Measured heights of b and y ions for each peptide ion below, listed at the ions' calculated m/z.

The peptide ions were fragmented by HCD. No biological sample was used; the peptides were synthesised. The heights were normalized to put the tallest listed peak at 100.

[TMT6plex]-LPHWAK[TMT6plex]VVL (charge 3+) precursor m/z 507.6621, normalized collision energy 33
  m/z: 231.170, int: 5, id: y2
  m/z: 289.187, int: 47, id: b3 2+
  m/z: 343.254, int: 36, id: b1
  m/z: 382.226, int: 38, id: b4 2+
  m/z: 417.745, int: 38, id: b5 2+
  m/z: 440.307, int: 24, id: b2
  m/z: 472.810, int: 3, id: y6 2+
  m/z: 577.366, int: 100, id: b3
  m/z: 589.866, int: 3, id: y8 2+
  m/z: 596.374, int: 9, id: b6 2+
  m/z: 645.908, int: 5, id: b7 2+
  m/z: 687.497, int: 24, id: y4
  m/z: 758.534, int: 36, id: y5
  m/z: 944.613, int: 14, id: y6

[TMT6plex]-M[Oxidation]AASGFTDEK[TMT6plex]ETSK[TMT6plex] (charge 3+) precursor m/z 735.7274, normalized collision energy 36
  m/z: 376.276, int: 13, id: y1
  m/z: 377.206, int: 11, id: b1
  m/z: 448.243, int: 5, id: b2
  m/z: 463.308, int: 13, id: y2
  m/z: 519.280, int: 6, id: b3
  m/z: 525.832, int: 29, id: y5 2+
  m/z: 564.355, int: 23, id: y3
  m/z: 590.353, int: 100, id: y6 2+
  m/z: 606.312, int: 2, id: b4
  m/z: 647.866, int: 18, id: y7 2+
  m/z: 663.333, int: 2, id: b5
  m/z: 693.398, int: 20, id: y4
  m/z: 698.390, int: 11, id: y8 2+
  m/z: 756.892, int: 3, id: b10 2+
  m/z: 771.924, int: 6, id: y9 2+
  m/z: 800.435, int: 26, id: y10 2+
  m/z: 810.402, int: 3, id: b6
  m/z: 821.413, int: 3, id: b11 2+
  m/z: 843.951, int: 24, id: y11 2+
  m/z: 871.937, int: 1, id: b12 2+
  m/z: 879.470, int: 29, id: y12 2+
  m/z: 914.988, int: 50, id: y13 2+
  m/z: 1050.656, int: 3, id: y5
  m/z: 1155.519, int: 2, id: b9
  m/z: 1179.698, int: 4, id: y6
  m/z: 1294.725, int: 3, id: y7
  m/z: 1395.773, int: 3, id: y8
  m/z: 1686.895, int: 1, id: y11
  m/z: 1828.969, int: 7, id: y13
  m/z: 1829.899, int: 6, id: b13

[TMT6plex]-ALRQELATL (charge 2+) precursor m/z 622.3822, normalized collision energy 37
  m/z: 132.102, int: 18, id: y1
  m/z: 233.150, int: 62, id: y2
  m/z: 301.207, int: 16, id: b1
  m/z: 304.187, int: 3, id: y3
  m/z: 349.729, int: 10, id: b4 2+
  m/z: 414.250, int: 100, id: b5 2+
  m/z: 470.793, int: 54, id: b6 2+
  m/z: 506.311, int: 84, id: b7 2+
  m/z: 556.835, int: 63, id: b8 2+
  m/z: 570.393, int: 11, id: b3
  m/z: 827.494, int: 14, id: b5
  m/z: 830.473, int: 5, id: y7
  m/z: 940.578, int: 9, id: b6
  m/z: 943.557, int: 8, id: y8
  m/z: 1011.615, int: 15, id: b7
  m/z: 1112.662, int: 2, id: b8

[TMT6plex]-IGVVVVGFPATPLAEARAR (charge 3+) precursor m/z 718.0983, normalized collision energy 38
  m/z: 175.119, int: 17, id: y1
  m/z: 237.151, int: 23, id: y4 2+
  m/z: 246.156, int: 6, id: y2
  m/z: 337.191, int: 6, id: y6 2+
  m/z: 343.254, int: 23, id: b1
  m/z: 400.276, int: 17, id: b2
  m/z: 442.259, int: 69, id: y8 2+
  m/z: 473.294, int: 14, id: y4
  m/z: 492.783, int: 20, id: y9 2+
  m/z: 499.344, int: 43, id: b3
  m/z: 576.828, int: 80, id: y11 2+
  m/z: 598.413, int: 97, id: b4
  m/z: 602.337, int: 6, id: y5
  m/z: 650.362, int: 9, id: y12 2+
  m/z: 673.374, int: 11, id: y6
  m/z: 678.873, int: 11, id: y13 2+
  m/z: 697.481, int: 100, id: b5
  m/z: 728.407, int: 17, id: y14 2+
  m/z: 777.941, int: 9, id: y15 2+
  m/z: 786.458, int: 6, id: y7
  m/z: 796.549, int: 31, id: b6
  m/z: 827.475, int: 9, id: y16 2+
  m/z: 853.571, int: 94, id: b7
  m/z: 883.511, int: 57, id: y8
  m/z: 905.520, int: 20, id: y18 2+
  m/z: 984.559, int: 9, id: y9
  m/z: 1000.639, int: 37, id: b8
  m/z: 1055.596, int: 9, id: y10
  m/z: 1152.648, int: 23, id: y11
  m/z: 1356.738, int: 6, id: y13

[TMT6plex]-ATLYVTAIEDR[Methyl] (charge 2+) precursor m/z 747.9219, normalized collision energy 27
  m/z: 189.135, int: 100, id: y1
  m/z: 301.207, int: 33, id: b1
  m/z: 304.162, int: 64, id: y2
  m/z: 402.255, int: 19, id: b2
  m/z: 433.204, int: 3, id: y3
  m/z: 515.339, int: 29, id: b3
  m/z: 546.288, int: 3, id: y4
  m/z: 617.325, int: 5, id: y5
  m/z: 678.402, int: 24, id: b4
  m/z: 718.373, int: 12, id: y6
  m/z: 777.471, int: 22, id: b5
  m/z: 817.441, int: 11, id: y7
  m/z: 878.518, int: 8, id: b6
  m/z: 949.556, int: 13, id: b7
  m/z: 980.505, int: 18, id: y8
  m/z: 1062.640, int: 8, id: b8
  m/z: 1093.589, int: 8, id: y9
  m/z: 1191.682, int: 19, id: b9
  m/z: 1194.636, int: 13, id: y10
  m/z: 1306.709, int: 26, id: b10

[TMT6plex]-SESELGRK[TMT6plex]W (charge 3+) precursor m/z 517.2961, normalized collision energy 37
  m/z: 205.097, int: 5, id: y1
  m/z: 317.202, int: 7, id: b1
  m/z: 388.242, int: 4, id: y4 2+
  m/z: 444.784, int: 76, id: y5 2+
  m/z: 446.245, int: 27, id: b2
  m/z: 494.767, int: 18, id: b7 2+
  m/z: 509.306, int: 2, id: y6 2+
  m/z: 533.277, int: 35, id: b3
  m/z: 552.822, int: 33, id: y7 2+
  m/z: 562.355, int: 44, id: y2
  m/z: 617.343, int: 13, id: y8 2+
  m/z: 662.319, int: 100, id: b4
  m/z: 775.404, int: 11, id: b5
  m/z: 832.425, int: 9, id: b6
  m/z: 988.526, int: 4, id: b7

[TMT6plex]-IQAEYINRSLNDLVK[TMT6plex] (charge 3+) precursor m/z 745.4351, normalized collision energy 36
  m/z: 343.254, int: 59, id: b1
  m/z: 376.276, int: 95, id: y1
  m/z: 471.313, int: 32, id: b2
  m/z: 475.344, int: 41, id: y2
  m/z: 542.350, int: 18, id: b3
  m/z: 588.428, int: 100, id: y3
  m/z: 609.346, int: 9, id: b8 2+
  m/z: 644.383, int: 9, id: y9 2+
  m/z: 652.862, int: 5, id: b9 2+
  m/z: 671.393, int: 55, id: b4
  m/z: 703.455, int: 18, id: y4
  m/z: 766.425, int: 5, id: b11 2+
  m/z: 782.456, int: 14, id: y11 2+
  m/z: 817.498, int: 23, id: y5
  m/z: 823.939, int: 55, id: b12 2+
  m/z: 834.456, int: 41, id: b5
  m/z: 880.481, int: 9, id: b13 2+
  m/z: 882.496, int: 9, id: y13 2+
  m/z: 930.015, int: 9, id: b14 2+
  m/z: 946.526, int: 14, id: y14 2+
  m/z: 947.540, int: 73, id: b6
  m/z: 1017.614, int: 23, id: y7
  m/z: 1061.583, int: 9, id: b7

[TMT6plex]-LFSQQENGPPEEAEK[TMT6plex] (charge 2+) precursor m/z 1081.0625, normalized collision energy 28
  m/z: 343.254, int: 66, id: b1
  m/z: 376.276, int: 97, id: y1
  m/z: 490.323, int: 40, id: b2
  m/z: 505.318, int: 42, id: y2
  m/z: 576.355, int: 69, id: y3
  m/z: 577.355, int: 41, id: b3
  m/z: 705.413, int: 73, id: b4
  m/z: 833.472, int: 49, id: b5
  m/z: 931.493, int: 24, id: y6
  m/z: 962.514, int: 80, id: b6
  m/z: 1028.546, int: 100, id: y7
  m/z: 1076.557, int: 59, id: b7
  m/z: 1085.568, int: 70, id: y8
  m/z: 1133.579, int: 95, id: b8
  m/z: 1199.611, int: 67, id: y9
  m/z: 1328.653, int: 42, id: y10
  m/z: 1456.712, int: 56, id: y11
  m/z: 1585.770, int: 26, id: b12

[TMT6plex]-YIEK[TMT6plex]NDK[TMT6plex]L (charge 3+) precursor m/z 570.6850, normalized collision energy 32
  m/z: 393.234, int: 17, id: b1
  m/z: 489.360, int: 50, id: y2
  m/z: 538.347, int: 17, id: y5 2+
  m/z: 602.869, int: 17, id: y6 2+
  m/z: 611.348, int: 100, id: b6 2+
  m/z: 659.411, int: 33, id: y7 2+